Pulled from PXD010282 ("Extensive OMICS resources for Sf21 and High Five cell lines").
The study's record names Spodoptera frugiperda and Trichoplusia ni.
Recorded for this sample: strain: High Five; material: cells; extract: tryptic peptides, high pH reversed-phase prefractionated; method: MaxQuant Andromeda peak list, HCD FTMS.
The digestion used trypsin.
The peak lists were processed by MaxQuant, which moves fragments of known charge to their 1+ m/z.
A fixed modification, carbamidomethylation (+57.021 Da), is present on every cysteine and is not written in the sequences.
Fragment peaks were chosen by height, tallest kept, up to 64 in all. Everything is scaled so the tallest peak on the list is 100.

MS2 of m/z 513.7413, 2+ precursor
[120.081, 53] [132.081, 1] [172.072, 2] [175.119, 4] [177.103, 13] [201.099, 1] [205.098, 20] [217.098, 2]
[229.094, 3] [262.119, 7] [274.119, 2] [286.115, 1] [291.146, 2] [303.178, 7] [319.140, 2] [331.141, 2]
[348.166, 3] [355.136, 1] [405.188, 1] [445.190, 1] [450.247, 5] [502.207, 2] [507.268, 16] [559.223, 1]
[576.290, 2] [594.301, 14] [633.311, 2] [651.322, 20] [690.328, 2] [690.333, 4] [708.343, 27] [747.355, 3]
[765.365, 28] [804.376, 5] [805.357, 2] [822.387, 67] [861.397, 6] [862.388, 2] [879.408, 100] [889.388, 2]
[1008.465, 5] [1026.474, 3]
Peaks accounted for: 120.081 = F immonium | 172.072 = GGG internal | 175.119 = y1 | 177.103 = a2 | 205.098 = b2 | 229.094 = GGGG internal | 262.119 = b3 | 291.146 = a4 | 303.178 = y3 | 319.140 = b4 | 450.247 = y4 | 502.207 = b7-H2O | 507.268 = y5 | 559.223 = b8-H2O | 576.290 = y6-H2O | 594.301 = y6 | 633.311 = y7-H2O | 651.322 = y7 | 690.333 = y8-H2O | 708.343 = y8 | 747.355 = y9-H2O | 765.365 = y9 | 804.376 = y10-H2O | 805.357 = y10-NH3 | 822.387 = y10 | 861.397 = y11-H2O | 862.388 = y11-NH3 | 879.408 = y11 | 1026.474 = precursor
Top candidate: FGGGGGSGFGAR
Assignment confidence: 99%
Close rivals: none found
Modified residues: none
Theoretical neutral mass: 1025.4679 Da
Error: +0.2 ppm
Cleavages seen: 10 of 11
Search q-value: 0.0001
Source protein: RNA helicase (LOC113492699, A0A7E5VCU1)
Protein positions: 678-689
Taxon: Trichoplusia ni